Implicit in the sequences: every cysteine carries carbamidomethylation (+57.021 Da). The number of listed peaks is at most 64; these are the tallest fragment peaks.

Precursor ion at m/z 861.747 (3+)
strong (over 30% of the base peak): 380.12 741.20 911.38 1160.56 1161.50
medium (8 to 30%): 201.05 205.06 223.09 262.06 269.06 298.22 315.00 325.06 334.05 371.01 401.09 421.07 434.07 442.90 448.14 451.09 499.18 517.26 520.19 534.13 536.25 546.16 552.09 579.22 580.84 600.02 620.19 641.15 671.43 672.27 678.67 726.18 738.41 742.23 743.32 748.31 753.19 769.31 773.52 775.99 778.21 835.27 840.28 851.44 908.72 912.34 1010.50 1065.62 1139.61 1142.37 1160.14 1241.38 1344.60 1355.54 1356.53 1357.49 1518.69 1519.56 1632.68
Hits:
* M[Oxidation]GTTLVMAMIYDTEVAVAHVGDSR (0.85)
Monoisotopic mass: 2582.2179 Da; Neutral mass: 2582.219 Da; Residues the ladder does not order: M1-G2, T3-L5, V6-I10, D12-E14, A18-V20, G21-D22, S23-R24
Assigned peaks: {"262.06": "y2 +SR", "434.07": "y4 +GD", "741.20": "y7 +AHV", "840.28": "y8 +V", "911.38": "y9 +A", "1010.50": "y10 +V", "1355.54": "y13 +DTE", "678.67": "y13^2", "1518.69": "y14 +Y", "205.06": "b2 +M[Oxidation]G", "520.19": "b5 +TTL", "1065.62": "b10", "1139.61": "y11 or y21^2", "742.23": "y7 M+1", "912.34": "y9 M+1"}

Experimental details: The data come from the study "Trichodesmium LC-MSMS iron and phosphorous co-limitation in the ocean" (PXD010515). Sample species: Trichodesmium erythraeum IMS101. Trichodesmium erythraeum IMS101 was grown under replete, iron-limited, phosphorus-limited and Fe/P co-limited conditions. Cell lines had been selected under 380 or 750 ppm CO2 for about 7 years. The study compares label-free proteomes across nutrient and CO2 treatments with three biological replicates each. Recorded for this sample: strain: IMS101. The digest was prepared with trypsin. Mass spectrometer: Orbitrap Fusion. Fragment m/z values are accurate only to about 0.5.